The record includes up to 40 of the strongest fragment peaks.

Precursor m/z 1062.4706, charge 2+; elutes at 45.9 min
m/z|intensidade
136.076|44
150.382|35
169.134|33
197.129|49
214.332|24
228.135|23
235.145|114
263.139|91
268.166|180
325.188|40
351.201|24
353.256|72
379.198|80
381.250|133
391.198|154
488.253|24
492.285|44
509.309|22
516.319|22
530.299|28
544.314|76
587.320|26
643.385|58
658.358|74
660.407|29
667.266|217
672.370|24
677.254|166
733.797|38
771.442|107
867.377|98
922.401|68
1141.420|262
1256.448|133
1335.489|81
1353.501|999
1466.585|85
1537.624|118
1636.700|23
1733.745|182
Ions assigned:
1256.448  y11
1353.501  y12
677.254  y12(2+)
1466.585  y13
733.797  y13(2+)
1537.624  y14
1636.700  y15
1733.745  y16
867.377  y16(2+)
263.139  b2
391.198  b3
488.253  b4
587.320  b5
658.358  b6
771.442  b7
1335.489  y12-H2O
922.401  y17-H2O(2+)
235.145  a2
169.134  internal PV-CO
197.129  internal PV
228.135  internal VQ
268.166  internal PVA
325.188  internal VQP
381.250  internal PVAL
136.076  Y immonium
Candidate: YVQPVALPNGC(cam)AADGT(fo)M(ox)C(cam)R
Estimated probability: 0.35
Other contenders: -
Neutral mass: 2122.927 Da

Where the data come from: The sample under study is from Danio rerio. The sample: material: gastrointestinal tract. The sample was digested using trypsin. Mass spectrometer: Q Exactive HF. Fragmentation method: HCD.